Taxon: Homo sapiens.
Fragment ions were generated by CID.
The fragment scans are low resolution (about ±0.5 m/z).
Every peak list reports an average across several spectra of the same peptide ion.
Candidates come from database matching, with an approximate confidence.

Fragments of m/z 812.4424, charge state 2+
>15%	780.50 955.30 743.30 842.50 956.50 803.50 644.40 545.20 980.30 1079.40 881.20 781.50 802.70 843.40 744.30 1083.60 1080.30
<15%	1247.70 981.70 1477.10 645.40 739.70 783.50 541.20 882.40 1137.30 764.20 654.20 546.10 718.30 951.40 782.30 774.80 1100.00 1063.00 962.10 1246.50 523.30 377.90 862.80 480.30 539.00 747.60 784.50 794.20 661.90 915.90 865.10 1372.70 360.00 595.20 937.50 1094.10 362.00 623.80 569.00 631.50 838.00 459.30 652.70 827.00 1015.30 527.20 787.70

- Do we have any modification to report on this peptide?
  Yes, it bears oxidation on M1.

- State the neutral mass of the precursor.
  It is 1622.870 Da, since (m/z − 1.00728) × 2 gives that value.

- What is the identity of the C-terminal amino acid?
  Lysine, K.

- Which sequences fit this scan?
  {"M[+15.9949]TEYKLVVVGAGGVGK": "99%"}

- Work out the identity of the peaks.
  377.90 [b3] | 527.20 [y7-H2O] | 541.20 [b4] | 545.20 [y7] | 546.10 [y7 13C] | 644.40 [y8] | 645.40 [y8 13C] | 743.30 [y9] | 744.30 [y9 13C] | 764.20 [b6-H2O] | 803.50 [parent-H2O²⁺] | 842.50 [y10] | 843.40 [y10 13C] | 881.20 [b7] | 937.50 [y11-H2O] | 955.30 [y11] | 980.30 [b8] | 1079.40 [b9] | 1080.30 [b9 13C] | 1083.60 [y12] | 1246.50 [b12-H2O or y13]

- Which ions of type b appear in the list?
  b3, b4, b7, b8 and b9.

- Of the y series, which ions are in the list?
  y7, y8, y9, y10, y11 and y12.